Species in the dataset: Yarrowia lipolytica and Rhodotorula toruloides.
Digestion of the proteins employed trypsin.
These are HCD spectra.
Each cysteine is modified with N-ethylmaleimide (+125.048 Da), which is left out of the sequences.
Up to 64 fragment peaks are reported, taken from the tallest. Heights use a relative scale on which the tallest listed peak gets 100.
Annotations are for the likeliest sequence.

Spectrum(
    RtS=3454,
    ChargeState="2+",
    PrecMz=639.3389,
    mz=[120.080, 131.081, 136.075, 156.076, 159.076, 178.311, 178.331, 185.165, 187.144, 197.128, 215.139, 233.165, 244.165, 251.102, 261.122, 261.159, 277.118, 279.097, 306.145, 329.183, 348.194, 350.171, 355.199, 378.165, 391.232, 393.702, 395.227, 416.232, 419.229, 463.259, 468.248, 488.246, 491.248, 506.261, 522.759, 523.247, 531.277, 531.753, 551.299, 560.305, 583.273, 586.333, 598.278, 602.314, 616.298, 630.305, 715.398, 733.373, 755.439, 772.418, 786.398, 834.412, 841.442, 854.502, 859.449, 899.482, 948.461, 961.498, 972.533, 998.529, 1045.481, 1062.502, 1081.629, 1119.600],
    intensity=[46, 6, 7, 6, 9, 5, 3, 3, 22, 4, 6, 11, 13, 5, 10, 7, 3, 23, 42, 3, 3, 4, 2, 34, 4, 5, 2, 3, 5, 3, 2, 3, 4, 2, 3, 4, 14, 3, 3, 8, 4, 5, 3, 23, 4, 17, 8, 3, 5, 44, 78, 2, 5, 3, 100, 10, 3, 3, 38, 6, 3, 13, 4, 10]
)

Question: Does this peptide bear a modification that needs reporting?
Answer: The answer is no.

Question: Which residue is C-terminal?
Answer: Lysine, i.e. K.

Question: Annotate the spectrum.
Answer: 244.17 [y2 +PK] | 531.28 [y5 +GTE] | 602.31 [y6 +A] | 715.40 [y7 +I] | 772.42 [y8 +G] | 859.45 [y9 +S] | 972.53 [y10 +L] | 1119.60 [y11 +F] | 560.31 [y11²⁺] | 159.08 [b2 +SA] | 306.15 [b3 +F] | 419.23 [b4 +L] | 506.26 [b5 +S] | 355.20 [y3-H2O] | 841.44 [y9-H2O] | 551.30 [y11-H2O²⁺] | 488.25 [b5-H2O] | 131.08 [a2] | 391.23 [a4] | 233.17 [internal FL-CO] | 261.16 [internal FL] | 329.18 [internal SGIA] | 348.19 [internal FLS] | 120.08 [immonium F]

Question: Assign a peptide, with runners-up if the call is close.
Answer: SAFLSGIAGTEPK
Probability correct: 0.99
Other possibilities: -

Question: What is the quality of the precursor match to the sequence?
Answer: A theoretical m/z of 639.3404 puts the error at -2.4 ppm.